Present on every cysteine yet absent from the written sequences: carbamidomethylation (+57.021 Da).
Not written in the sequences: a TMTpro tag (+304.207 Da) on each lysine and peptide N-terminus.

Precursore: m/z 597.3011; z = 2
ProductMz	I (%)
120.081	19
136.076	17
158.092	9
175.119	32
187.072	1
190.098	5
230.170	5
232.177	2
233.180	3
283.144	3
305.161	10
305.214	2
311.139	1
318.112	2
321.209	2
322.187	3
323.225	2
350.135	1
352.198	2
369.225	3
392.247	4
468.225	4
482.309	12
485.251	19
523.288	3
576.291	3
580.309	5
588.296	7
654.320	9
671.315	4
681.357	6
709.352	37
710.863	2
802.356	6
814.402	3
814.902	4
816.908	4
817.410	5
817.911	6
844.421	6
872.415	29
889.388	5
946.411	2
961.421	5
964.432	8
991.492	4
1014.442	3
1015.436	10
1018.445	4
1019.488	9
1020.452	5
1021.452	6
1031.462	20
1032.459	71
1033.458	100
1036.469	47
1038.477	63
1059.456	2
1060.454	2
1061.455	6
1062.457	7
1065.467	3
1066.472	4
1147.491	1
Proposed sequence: SMGEYFR
Estimated confidence: 99%
Formula: C47[13C]7H81N11[15N]2O15S | Monoisotopic mass: 1192.5871 Da | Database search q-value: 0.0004 | Protein: ATP synthase F(1) complex subunit alpha, mitochondrial (Atp5f1a, Q03265) | Neutral mass: 1192.588 Da | Order not shown by the fragments: none
Peak identities: y1 (175.119) | y2 (322.187) | y3 (485.251) | y5 (671.315) | y6 (802.356) | b1 (392.247) | b2 (523.288) | b3 (580.309) | b4 (709.352) | b5 (872.415) | b6 (1019.488) | y1-NH3 (158.092) | y2-NH3 (305.161) | y3-NH3 (468.225) | a4 (681.357) | a5 (844.421) | a6 (991.492) | precursor-H2O^2 (588.296) | internal MGE (318.112) | internal GEY (350.135) | immonium F (120.081) | immonium Y (136.076) | tag ion (305.214)

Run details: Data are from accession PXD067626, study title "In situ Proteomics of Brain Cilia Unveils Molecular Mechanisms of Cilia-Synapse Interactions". Sampled organism(s): Mus musculus. Recorded for this sample: extract: streptavidin-enriched biotinylated proteins; fraction: fraction 9. Digestion: trypsin. Fragmentation was done with HCD.